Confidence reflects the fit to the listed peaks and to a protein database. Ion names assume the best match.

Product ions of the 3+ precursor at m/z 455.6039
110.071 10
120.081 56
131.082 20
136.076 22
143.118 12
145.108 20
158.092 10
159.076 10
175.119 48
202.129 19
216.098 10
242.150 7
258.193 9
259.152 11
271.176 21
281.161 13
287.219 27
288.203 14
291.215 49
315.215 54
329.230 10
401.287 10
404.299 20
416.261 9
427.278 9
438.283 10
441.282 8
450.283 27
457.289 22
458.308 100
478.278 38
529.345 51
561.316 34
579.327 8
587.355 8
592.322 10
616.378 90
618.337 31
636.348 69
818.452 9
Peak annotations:
y1 +R 175.119
y2 +L 288.203
y3 +L 401.287
y4 +G 458.308
y5 +A 529.345
y6 +S 616.378
b1 +(+144.10)-G 202.129
b2 +I 315.215
b3 +Y 478.278
b4 +T 579.327
b5 +G 636.348
y1-NH3 158.092
y2-NH3 271.176
y4-NH3 441.282
b4-H2O 561.316
b5-H2O 618.337
b7-H2O 818.452
a2 287.219
a3 450.283
int TG-CO 131.082
int TG 159.076
int SAG 216.098
int AGL 242.150
immonium Y 136.076
tag ion 145.108
Putative peptide: (+144.10)-GIYTGLSAGLLR
Estimated confidence: 0.99
Modifications: an iTRAQ 4-plex tag on the N-terminus
Explained intensity: 75%
From protein: Mitochondrial 2-oxoglutarate/malate carrier protein (Slc25a11, Q9CR62)
Protein's organism: Mus musculus
Order taken from the database: none

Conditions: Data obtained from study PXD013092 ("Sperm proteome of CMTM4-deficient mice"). The origin of the sample is Mus musculus. The peptides result from digestion with trypsin. Data were collected on Q Exactive.